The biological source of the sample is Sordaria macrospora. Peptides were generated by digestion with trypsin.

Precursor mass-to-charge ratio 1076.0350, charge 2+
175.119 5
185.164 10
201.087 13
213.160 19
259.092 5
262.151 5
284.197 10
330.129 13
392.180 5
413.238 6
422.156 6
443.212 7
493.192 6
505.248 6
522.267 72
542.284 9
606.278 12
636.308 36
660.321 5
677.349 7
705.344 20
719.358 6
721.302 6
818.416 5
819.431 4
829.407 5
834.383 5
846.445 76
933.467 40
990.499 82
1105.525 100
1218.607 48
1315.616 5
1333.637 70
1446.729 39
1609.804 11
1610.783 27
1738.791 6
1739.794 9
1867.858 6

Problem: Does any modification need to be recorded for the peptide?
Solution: Yes, this peptide has deamidation on N10.

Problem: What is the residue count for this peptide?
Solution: Peptide length = 19 residues.

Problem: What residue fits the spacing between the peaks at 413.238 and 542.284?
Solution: That is a gap of 129.046, so it matches glutamate (E) (residue mass 129.043).

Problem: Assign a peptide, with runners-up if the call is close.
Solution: VLAEEYLDIN[Deamidated]GSPINPYSR
Conf.: very high, 99%

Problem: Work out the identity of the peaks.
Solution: 1105.525 y(10), 990.499 y(9), 846.445 y(7), 522.267 y(4), 1333.637 y(12), 1446.729 y(13), 636.308 y(5), 705.344 b(6), 213.160 b(2), 330.129 int AEE, 201.087 int AE, 185.164 a(2), 284.197 b(3), 542.284 b(5), 677.349 a(6), 443.212 int LAEE, 1867.858 y(16), 413.238 b(4), 493.192 int AEEY, 422.156 int EEY, 175.119 y(1), 259.092 int EE, 392.180 int YLD, 262.151 y(2), 1315.616 y(12)-H2O